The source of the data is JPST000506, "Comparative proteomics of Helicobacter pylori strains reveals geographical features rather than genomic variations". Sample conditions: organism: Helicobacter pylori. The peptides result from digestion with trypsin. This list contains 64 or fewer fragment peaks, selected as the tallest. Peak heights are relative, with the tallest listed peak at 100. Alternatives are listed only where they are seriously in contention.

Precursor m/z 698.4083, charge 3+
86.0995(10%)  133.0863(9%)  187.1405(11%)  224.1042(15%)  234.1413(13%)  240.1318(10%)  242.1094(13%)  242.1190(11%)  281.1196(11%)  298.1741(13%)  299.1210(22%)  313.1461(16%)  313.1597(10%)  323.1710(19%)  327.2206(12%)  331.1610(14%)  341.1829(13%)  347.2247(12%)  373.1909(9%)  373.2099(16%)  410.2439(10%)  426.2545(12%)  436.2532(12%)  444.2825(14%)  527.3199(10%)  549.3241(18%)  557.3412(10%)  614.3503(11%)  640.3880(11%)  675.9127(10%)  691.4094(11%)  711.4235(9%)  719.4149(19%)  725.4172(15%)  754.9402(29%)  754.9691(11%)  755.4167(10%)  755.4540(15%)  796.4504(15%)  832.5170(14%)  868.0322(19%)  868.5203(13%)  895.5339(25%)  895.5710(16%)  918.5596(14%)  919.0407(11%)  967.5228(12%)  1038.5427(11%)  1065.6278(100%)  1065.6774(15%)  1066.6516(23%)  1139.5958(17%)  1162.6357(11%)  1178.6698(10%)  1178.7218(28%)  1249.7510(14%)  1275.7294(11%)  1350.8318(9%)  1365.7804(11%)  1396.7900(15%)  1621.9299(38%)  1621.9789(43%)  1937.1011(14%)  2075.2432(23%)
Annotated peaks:
mz,ion
234.14,y2+
240.13,b3-H2O+
331.16,internal-SATA
341.18,b4-H2O+
347.22,y3+
373.21,internal-GTTL
675.91,y13++
711.42,y14++
725.42,y6+
754.94,y15++
868.03,y17++
895.53,y8+
918.56,y18++
1065.63,y10+
1178.72,y11+
1249.75,y12+
1350.83,y13+
1621.98,y16+
Proposed sequence: VGTTLLSATAIGIVAH(cam)ALLSK
Confidence: 70%
Could also be: none